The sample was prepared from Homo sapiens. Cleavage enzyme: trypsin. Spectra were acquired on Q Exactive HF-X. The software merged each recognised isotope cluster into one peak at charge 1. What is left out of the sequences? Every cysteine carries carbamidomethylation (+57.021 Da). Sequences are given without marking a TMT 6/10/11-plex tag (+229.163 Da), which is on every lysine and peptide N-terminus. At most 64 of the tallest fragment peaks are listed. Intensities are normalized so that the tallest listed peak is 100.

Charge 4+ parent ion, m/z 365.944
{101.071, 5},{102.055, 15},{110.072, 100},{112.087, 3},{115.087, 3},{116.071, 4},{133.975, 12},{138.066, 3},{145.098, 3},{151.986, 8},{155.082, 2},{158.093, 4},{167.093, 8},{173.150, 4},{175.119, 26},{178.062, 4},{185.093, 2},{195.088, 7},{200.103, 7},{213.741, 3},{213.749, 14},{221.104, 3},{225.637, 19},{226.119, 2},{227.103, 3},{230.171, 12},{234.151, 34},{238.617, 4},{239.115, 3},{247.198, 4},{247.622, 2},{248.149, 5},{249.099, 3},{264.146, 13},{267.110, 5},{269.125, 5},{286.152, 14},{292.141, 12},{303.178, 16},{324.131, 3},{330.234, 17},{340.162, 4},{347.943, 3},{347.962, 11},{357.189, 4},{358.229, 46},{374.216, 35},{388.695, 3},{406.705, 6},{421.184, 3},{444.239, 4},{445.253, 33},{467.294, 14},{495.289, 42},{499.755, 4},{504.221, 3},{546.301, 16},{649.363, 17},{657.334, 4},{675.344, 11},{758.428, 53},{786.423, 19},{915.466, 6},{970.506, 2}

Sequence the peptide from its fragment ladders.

The precursor has m/z 365.944 and charge 4+, which gives a neutral mass of 1459.747 Da.

y ladder, starting at 19.018 for water plus a proton, read from the C-terminus:
y1 175.119: +156.101 = R
y2 303.178: +128.059 = Q
y3 374.216: +71.038 = A
y4 445.253: +71.037 = A
y5 546.301: +101.048 = T
y6 675.344: +129.043 = E
What remains between the final y ion and the whole peptide (MH+)? 785.41 = an unread stretch

b-ion ladder, read starting at the N-terminus, from a single proton (1.007):
b1 358.229: +357.222 = Q with the terminal +229.16
b2 495.289: +137.060 = H
b4 649.363: +154.074 = tentatively G + P, order unknown
b5 786.423: +137.060 = H
b6 915.466: +129.043 = E

What the steps support is QH<gap 154.074>HETAAQR; they leave the rest open.

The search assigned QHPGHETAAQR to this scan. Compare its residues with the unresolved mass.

- PG: calculated 154.074, observed 154.074
Whole peptide: calculated 1459.748 Da, measured 1459.747.

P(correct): 99%
Fragment annotation: 101.071 [immonium Q]; 102.055 [immonium E]; 110.072 [immonium H]; 112.087 [immonium R-NH3]; 155.082 [PG internal]; 158.093 [y1-NH3]; 167.093 [GH-CO internal]; 175.119 [y1]; 195.088 [GH internal]; 200.103 [AQ internal]; 230.171 [intact tag]; 239.115 [HE-CO internal]; 248.149 [b2++]; 249.099 [HE-H2O internal]; 267.110 [HE internal]; 286.152 [y2-NH3]; 292.141 [HPG internal]; 303.178 [y2]; 324.131 [GHE internal]; 330.234 [a1]; 357.189 [y3-NH3]; 358.229 [b1]; 374.216 [y3]; 406.705 [y7++]; 421.184 [PGHE internal]; 445.253 [y4]; 467.294 [a2]; 495.289 [b2]; 499.755 [b7-H2O++]; 546.301 [y5]; 649.363 [b4]; 657.334 [y6-H2O]; 675.344 [y6]; 758.428 [a5]; 786.423 [b5]; 915.466 [b6]